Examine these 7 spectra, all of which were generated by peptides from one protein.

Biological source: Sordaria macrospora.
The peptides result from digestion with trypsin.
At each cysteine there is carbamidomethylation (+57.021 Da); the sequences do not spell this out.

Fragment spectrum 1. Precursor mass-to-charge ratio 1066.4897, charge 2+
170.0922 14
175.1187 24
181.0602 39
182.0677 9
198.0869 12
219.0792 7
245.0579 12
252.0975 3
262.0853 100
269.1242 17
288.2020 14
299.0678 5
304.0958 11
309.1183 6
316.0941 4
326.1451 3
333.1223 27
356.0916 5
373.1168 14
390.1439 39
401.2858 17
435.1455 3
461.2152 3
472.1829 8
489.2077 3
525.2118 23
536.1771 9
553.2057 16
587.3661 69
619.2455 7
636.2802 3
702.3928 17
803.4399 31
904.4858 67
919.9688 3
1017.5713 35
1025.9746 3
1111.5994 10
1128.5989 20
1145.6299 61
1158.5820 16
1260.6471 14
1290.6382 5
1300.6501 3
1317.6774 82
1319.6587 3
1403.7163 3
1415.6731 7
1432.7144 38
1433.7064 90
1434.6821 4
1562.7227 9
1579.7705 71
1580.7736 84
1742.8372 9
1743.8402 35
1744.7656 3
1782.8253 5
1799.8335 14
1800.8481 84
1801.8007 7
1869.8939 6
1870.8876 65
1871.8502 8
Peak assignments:
175.1187	y1+
288.2020	y2+
401.2858	y3+
587.3661	y4+
702.3928	y5+
803.4399	y6+
904.4858	y7+
1017.5713	y8+
1145.6299	y9+
1260.6471	y10+
1317.6774	y11+
1432.7144	y12+
1579.7705	y13+
1742.8372	y14+
1870.8876	y16+
262.0853	b2+
333.1223	b3+
390.1439	b4+
553.2057	b5+
1128.5989	y9-NH3+
1300.6501	y11-NH3+
1415.6731	y12-NH3+
1782.8253	y15-NH3+
198.0869	b2-CH4SO+
245.0579	b2-NH3+
269.1242	b3-CH4SO+
316.0941	b3-NH3+
326.1451	b4-CH4SO+
373.1168	b4-NH3+
489.2077	b5-CH4SO+
536.1771	b5-NH3+
636.2802	b6-CH4SO+
525.2118	a5+
219.0792	internal-M[Oxidation]A
1580.7736	y13+ 13C
Leading candidate: NM[Oxidation]AGYFDGDQLTTDWLLR, 99%

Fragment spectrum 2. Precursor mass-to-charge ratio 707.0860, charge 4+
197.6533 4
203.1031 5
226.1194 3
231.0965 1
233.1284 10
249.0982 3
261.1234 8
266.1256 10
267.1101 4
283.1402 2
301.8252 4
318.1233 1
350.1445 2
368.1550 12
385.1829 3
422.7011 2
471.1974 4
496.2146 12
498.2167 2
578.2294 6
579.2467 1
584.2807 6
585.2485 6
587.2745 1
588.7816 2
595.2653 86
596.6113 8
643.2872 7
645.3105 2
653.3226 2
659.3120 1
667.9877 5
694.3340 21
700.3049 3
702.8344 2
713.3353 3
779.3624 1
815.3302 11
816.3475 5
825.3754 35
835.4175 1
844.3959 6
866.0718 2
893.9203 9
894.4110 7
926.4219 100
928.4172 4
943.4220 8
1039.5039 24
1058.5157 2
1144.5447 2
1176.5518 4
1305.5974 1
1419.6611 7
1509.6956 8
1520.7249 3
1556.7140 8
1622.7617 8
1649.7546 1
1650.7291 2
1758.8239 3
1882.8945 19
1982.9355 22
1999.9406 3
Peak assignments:
498.2167	y3+
595.2653	y4+
694.3340	y5+
825.3754	y6+
926.4219	y7+
1039.5039	y8+
1176.5518	y9+
588.7816	y9++
1305.5974	y10+
1509.6956	y12+
1622.7617	y13+
1882.8945	y15+
231.0965	b2+
368.1550	b3+
496.2146	b4+
643.2872	b5+
700.3049	b6+
815.3302	b7+
943.4220	b8+
1520.7249	b13+
1649.7546	b14+
893.9203	b15++
318.1233	y2-NH3+
578.2294	y4-NH3+
350.1445	b3-H2O+
1982.9355	b17-H2O+
203.1031	a2+
702.8344	p-NH3++++
233.1284	internal-PY-CO
249.0982	internal-EH-H2O
261.1234	internal-PY
266.1256	internal-HQ
267.1101	internal-EH
471.1974	internal-GFEH
Leading candidate: TEHQFGDKPYLGFEHITMVPYCR, 99%

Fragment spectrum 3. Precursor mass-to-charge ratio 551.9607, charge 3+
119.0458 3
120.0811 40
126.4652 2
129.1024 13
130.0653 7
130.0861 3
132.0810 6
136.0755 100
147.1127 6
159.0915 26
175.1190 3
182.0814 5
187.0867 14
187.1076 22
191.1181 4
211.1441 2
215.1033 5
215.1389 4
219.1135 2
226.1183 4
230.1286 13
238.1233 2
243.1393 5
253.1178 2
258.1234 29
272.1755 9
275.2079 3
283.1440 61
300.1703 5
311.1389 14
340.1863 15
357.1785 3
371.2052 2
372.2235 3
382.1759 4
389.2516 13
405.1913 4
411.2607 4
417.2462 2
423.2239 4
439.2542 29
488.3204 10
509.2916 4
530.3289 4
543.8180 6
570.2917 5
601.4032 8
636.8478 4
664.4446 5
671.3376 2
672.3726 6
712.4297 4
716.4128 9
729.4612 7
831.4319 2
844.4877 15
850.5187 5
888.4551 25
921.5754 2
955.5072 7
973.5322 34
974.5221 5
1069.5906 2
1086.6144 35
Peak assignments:
147.1127	y1+
275.2079	y2+
389.2516	y3+
488.3204	y4+
601.4032	y5+
729.4612	y6+
844.4877	y7+
973.5322	y8+
1086.6144	y9+
636.8478	y10++
672.3726	y11++
311.1389	b2+
382.1759	b3+
129.1024	y1-H2O+
130.0861	y1-NH3+
372.2235	y3-NH3+
712.4297	y6-NH3+
1069.5906	y9-NH3+
283.1440	a2+
191.1181	internal-FA-CO
219.1135	internal-FA
230.1286	internal-AW-CO
258.1234	internal-AW
272.1755	internal-WL-CO
300.1703	internal-WL
357.1785	internal-DQL
371.2052	internal-AWL
405.1913	internal-FAW
120.0811	Imm-F
136.0755	Imm-Y
159.0915	Imm-W
Leading candidate: YFAWLEDQLVNKK, 99%
Likely also present: DVGDWILER [z=2] - y1+ 175.1190, b2+ 215.1033, y3+ 417.2462, y4+ 530.3289, y5+ 716.4128, y6+ 831.4319, y7+ 888.4551

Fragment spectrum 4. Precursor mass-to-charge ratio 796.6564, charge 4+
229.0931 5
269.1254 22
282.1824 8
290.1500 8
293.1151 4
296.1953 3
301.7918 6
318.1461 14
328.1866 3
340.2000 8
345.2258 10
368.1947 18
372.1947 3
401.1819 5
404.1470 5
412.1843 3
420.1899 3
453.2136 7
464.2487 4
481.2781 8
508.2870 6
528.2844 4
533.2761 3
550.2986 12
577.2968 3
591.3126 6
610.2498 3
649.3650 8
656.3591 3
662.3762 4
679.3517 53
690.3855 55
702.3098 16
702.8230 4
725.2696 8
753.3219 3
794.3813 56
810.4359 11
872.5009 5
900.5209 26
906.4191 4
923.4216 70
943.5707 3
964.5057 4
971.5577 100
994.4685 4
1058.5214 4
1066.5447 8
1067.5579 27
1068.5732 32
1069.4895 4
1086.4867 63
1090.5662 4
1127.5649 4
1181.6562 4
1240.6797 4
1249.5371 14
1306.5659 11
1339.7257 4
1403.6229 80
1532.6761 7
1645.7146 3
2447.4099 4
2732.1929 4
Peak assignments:
345.2258	y3+
508.2870	y4+
679.3517	y6+
794.3813	y7+
923.4216	y8+
1086.4867	y9+
1249.5371	y10+
1306.5659	y11+
1403.6229	y12+
702.3098	y12++
1532.6761	y13+
1058.5214	y19++
591.3126	b5+
690.3855	b6+
900.5209	b8+
971.5577	b9+
453.2136	y8-H2O++
269.1254	internal-PGN
282.1824	internal-PLA
293.1151	internal-YE
318.1461	internal-PGY
328.1866	internal-IDV
368.1947	internal-PGNV
481.2781	internal-PGNVL
550.2986	internal-PLAPGN
610.2498	internal-PGYYE
Leading candidate: KAYIDVPLAPGNVLSIEPGYYEDGNYGIR, 99%

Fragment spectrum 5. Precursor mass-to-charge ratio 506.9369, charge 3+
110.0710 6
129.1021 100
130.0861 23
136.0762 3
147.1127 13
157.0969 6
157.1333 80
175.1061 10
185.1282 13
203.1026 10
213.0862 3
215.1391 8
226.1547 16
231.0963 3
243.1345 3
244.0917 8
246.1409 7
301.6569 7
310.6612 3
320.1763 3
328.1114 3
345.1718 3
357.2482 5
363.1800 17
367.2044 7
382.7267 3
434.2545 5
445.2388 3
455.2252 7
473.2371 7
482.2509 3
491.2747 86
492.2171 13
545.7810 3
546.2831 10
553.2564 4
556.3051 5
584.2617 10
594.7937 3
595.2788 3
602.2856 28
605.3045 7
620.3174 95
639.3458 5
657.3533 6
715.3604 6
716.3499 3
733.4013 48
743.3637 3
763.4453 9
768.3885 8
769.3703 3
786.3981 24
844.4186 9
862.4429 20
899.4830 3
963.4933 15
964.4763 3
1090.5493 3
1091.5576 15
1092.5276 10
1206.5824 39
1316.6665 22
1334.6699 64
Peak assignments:
147.1127	y1+
434.2545	y3+
491.2747	y4+
246.1409	y4++
620.3174	y5+
310.6612	y5++
733.4013	y6+
367.2044	y6++
862.4429	y7+
963.4933	y8+
482.2509	y8++
1092.5276	y9+
1206.5824	y10+
1334.6699	y11+
185.1282	b2+
556.3051	b5+
657.3533	b6+
786.3981	b7+
899.4830	b8+
129.1021	y1-H2O+
130.0861	y1-NH3+
301.6569	y5-H2O++
595.2788	y10-NH3++
1316.6665	y11-H2O+
639.3458	b6-H2O+
320.1763	b6-H2O++
768.3885	b7-H2O+
769.3703	b7-NH3+
157.1333	a2+
203.1026	internal-ET-CO
213.0862	internal-ET-H2O
215.1391	internal-EL-CO
231.0963	internal-ET
243.1345	internal-EL
244.0917	internal-NE
345.1718	internal-GMR
473.2371	internal-KNET
Leading candidate: AIKNETELEGMRK, 99%

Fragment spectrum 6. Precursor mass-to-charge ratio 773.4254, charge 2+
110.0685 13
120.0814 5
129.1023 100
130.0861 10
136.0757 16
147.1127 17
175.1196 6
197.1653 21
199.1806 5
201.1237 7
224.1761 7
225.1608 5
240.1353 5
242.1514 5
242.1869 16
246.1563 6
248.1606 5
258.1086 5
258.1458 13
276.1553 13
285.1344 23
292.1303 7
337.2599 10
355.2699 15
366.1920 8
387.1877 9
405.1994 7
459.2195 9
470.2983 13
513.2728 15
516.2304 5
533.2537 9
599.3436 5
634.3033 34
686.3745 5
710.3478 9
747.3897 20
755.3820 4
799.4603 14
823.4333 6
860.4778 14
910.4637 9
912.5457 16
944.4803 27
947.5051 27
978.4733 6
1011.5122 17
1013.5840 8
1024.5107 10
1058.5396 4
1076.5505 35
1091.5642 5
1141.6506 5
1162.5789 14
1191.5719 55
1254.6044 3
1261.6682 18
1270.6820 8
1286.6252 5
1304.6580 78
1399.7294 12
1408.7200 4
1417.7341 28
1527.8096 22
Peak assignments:
147.1127	y1+
276.1553	y2+
405.1994	y3+
533.2537	y4+
634.3033	y5+
747.3897	y6+
860.4778	y7+
947.5051	y8+
1076.5505	y9+
1191.5719	y10+
1304.6580	y11+
1417.7341	y12+
242.1869	b2+
355.2699	b3+
470.2983	b4+
599.3436	b5+
686.3745	b6+
799.4603	b7+
912.5457	b8+
1013.5840	b9+
1141.6506	b10+
1270.6820	b11+
1399.7294	b12+
129.1023	y1-H2O+
130.0861	y1-NH3+
258.1458	y2-H2O+
387.1877	y3-H2O+
516.2304	y4-NH3+
1058.5396	y9-H2O+
224.1761	b2-H2O+
225.1608	b2-NH3+
337.2599	b3-H2O+
201.1237	internal-SL
258.1086	internal-QE
Leading candidate: KLIDESLLTQEEK, 99%
Likely also present: SGDEM[Oxidation]TSLSDYVAR [z=2] - y1+ 175.1196, y2+ 246.1563, y6+ 710.3478, y7+ 823.4333, y8+ 910.4637, y9+ 1011.5122

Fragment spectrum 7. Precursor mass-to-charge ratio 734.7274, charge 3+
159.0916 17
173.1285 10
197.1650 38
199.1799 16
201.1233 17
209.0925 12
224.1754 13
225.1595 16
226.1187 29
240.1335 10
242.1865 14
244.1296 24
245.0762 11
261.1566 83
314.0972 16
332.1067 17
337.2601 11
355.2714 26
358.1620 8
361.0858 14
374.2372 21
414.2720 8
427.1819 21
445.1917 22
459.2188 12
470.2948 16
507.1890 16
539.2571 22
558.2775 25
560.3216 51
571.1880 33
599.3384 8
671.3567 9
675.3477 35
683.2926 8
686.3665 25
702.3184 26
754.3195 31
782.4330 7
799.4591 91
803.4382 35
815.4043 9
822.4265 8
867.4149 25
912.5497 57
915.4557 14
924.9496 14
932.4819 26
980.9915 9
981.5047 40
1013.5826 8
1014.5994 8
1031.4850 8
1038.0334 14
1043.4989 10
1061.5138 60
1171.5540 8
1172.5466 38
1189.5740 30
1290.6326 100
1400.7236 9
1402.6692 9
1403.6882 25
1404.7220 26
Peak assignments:
261.1566	y2+
374.2372	y3+
560.3216	y4+
675.3477	y5+
803.4382	y6+
932.4819	y7+
1061.5138	y8+
1189.5740	y9+
1290.6326	y10+
980.9915	y16++
242.1865	b2+
355.2714	b3+
470.2948	b4+
599.3384	b5+
686.3665	b6+
799.4591	b7+
912.5497	b8+
1013.5826	b9+
244.1296	y2-NH3+
915.4557	y7-NH3+
1043.4989	y8-H2O+
1171.5540	y9-H2O+
1172.5466	y9-NH3+
224.1754	b2-H2O+
225.1595	b2-NH3+
337.2601	b3-H2O+
782.4330	b7-NH3+
173.1285	internal-SL-CO
201.1233	internal-SL
245.0762	internal-DE
314.0972	internal-DES-H2O
332.1067	internal-DES
358.1620	internal-IDE
445.1917	internal-IDES
159.0916	Imm-W
Leading candidate: KLIDESLLTQEEKDWLNK, 99%

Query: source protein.
Probable Xaa-Pro aminopeptidase P (SMACR_08089, A0A8S8ZKU6).

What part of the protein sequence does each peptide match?
AIKNETELEGMRK (385-397), YFAWLEDQLVNKK (409-421), KAYIDVPLAPGNVLSIEPGYYEDGNYGIR (575-603), TEHQFGDKPYLGFEHITMVPYCR (615-637), KLIDESLLTQEEK (638-650), KLIDESLLTQEEKDWLNK (638-655), NMAGYFDGDQLTTDWLLR (663-680).

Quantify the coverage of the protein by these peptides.
17% (114 of 685 residues).